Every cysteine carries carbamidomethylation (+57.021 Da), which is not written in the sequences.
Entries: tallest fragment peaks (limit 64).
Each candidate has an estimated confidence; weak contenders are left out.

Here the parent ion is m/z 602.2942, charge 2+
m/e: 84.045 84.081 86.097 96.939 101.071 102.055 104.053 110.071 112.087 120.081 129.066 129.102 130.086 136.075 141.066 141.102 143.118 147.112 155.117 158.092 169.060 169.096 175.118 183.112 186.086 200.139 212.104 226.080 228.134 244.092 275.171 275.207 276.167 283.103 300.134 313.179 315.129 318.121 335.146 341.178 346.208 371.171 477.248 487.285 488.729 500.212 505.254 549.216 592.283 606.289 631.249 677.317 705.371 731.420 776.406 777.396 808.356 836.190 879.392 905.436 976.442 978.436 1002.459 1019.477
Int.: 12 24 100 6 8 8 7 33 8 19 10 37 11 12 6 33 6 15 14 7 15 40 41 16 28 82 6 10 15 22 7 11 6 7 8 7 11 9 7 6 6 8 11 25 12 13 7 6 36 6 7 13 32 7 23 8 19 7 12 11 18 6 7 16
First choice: NLPAMAEMAQK
Reliability: 0.99
Chemical formula: C50H86N14O16S2 | Calculated monoisotopic mass: 1202.5788 Da | Intensity explained: 40% | Bonds covered: 9 of 10 | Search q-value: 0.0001 | Protein match: Putative Extracellular ligand-binding receptor (NITMOv2_3703, A0A0K2GGK7) | Position in protein: 357-367 | Order not shown by the fragments: N1-L2
Labelled peaks: 147.112 (y1) | 275.171 (y2) | 346.208 (y3) | 477.248 (y4) | 606.289 (y5) | 677.317 (y6) | 808.356 (y7) | 879.392 (y8) | 488.729 (y9²⁺) | 228.134 (b2) | 129.102 (y1-H2O) | 130.086 (y1-NH3) | 200.139 (a2) | 300.134 (int(PAM)) | 371.171 (int(PAMA)) | 84.045 (imm E-H2O) | 84.081 (imm K-NH3) | 86.097 (imm L/I) | 101.071 (imm Q) | 102.055 (imm E) | 104.053 (imm M)

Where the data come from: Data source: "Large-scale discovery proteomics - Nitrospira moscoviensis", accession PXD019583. Sample origin: Nitrospira moscoviensis. Sample details: run type: fraction series; strain: M-1; genome: NZ_CP011801.1; material: cells; medium: NOB mineral salts medium with nitrite; setting: membrane bioreactor, steady state; extract: soluble protein fraction, high pH reversed-phase fractionated; fraction: high pH fraction 4. The protease used was trypsin. The mass spectrometer used for acquisition was Q Exactive.